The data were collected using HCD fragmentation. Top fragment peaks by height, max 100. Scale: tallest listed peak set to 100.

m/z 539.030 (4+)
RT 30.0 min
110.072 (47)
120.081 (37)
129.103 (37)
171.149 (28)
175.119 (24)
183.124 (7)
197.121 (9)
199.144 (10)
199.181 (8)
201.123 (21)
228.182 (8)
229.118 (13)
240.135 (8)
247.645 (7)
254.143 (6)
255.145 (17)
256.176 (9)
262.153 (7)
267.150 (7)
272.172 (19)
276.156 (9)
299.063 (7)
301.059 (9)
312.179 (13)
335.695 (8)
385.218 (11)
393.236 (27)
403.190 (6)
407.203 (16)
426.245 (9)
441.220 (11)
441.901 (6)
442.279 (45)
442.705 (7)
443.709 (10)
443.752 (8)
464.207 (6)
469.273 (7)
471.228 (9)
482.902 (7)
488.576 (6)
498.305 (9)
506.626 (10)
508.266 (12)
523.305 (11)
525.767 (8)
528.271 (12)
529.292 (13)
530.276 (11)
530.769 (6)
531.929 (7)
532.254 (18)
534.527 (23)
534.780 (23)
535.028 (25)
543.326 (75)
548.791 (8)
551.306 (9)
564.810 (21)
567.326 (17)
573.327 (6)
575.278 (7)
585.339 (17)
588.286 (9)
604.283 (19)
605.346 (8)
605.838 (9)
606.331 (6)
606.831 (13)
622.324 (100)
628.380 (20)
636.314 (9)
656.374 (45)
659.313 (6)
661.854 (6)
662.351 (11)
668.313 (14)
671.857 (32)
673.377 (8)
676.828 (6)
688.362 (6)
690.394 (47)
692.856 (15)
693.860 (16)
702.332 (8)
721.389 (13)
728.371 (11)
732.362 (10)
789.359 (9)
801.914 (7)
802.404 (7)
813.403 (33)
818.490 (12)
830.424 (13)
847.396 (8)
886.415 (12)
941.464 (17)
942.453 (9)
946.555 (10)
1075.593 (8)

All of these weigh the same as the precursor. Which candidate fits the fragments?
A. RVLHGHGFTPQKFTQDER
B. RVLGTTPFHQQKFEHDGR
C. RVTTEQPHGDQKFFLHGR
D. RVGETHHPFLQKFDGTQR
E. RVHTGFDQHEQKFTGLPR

The answer is RVHTGFDQHEQKFTGLPR, option E. Ion matches (b and y): 2 for A, 3 for B, 2 for C, 2 for D and 27 for E.

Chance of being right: 0.99
Fragment matches:
- 543.326: y5+
- 690.394: y6+
- 110.072: imm. H
- 442.279: y4+
- 120.081: b2-NH3++
- 813.403: b7+
- 393.236: b3+
- 535.028: parent-NH3++++ 13C
- 175.119: y1+
- 534.527: parent-H2O++++
- 534.780: parent-NH3++++
- 272.172: y2+
- 604.283: b10++
- 941.464: b8+
- 255.145: y2-NH3+
- 407.203: b7++
- 668.313: b11++
- 529.292: y9-H2O++
- 830.424: y14++
- 606.831: y10++
- 818.490: y7+
- 662.351: y11-NH3++
- 728.371: y12++
- 946.555: y8+
- 732.362: b12++
- 551.306: b5+
- 256.176: b2+
- 276.156: b5++
- 197.121: b3++
- 471.228: b8++
- 673.377: y6-NH3+
- 1075.593: y9+
- 228.182: a2+
- 801.914: y13++
- 267.150: b5-H2O++
- 247.645: b4++
- 659.313: b11-H2O++
- 488.576: b12+++
- 403.190: b10+++
- 661.854: y11-H2O++